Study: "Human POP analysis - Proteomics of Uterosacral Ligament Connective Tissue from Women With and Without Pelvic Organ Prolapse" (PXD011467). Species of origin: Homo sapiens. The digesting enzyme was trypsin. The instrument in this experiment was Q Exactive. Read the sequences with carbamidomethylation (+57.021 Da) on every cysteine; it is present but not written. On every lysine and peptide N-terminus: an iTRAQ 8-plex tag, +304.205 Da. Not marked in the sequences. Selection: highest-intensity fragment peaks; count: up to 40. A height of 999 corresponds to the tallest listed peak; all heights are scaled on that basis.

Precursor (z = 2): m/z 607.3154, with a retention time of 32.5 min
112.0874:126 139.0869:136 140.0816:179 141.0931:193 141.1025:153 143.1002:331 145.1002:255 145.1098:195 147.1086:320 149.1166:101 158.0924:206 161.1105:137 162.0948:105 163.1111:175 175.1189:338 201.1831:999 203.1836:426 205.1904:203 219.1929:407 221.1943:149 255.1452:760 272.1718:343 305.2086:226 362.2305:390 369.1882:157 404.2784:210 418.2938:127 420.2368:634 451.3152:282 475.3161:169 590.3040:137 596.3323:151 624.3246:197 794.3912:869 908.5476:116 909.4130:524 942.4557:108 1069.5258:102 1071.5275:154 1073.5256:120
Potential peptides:
1. DGFFGNPR | 99%
Precursor mass error: -2.6 ppm
Matched intensity: 39%
Bonds covered: 5 of 7
Neutral mass: 1212.616 Da
Order not fixed by the main ion series: F4-N6
Assigned peaks:
112.0874 imm. R-NH3
158.0924 y1-NH3+
175.1189 y1+
255.1452 y2-NH3+
272.1718 y2+
305.2086 whole tag
369.1882 y6++
420.2368 b1+
590.3040 y5+
596.3323 a3+
624.3246 b3+
794.3912 y7+
942.4557 b6+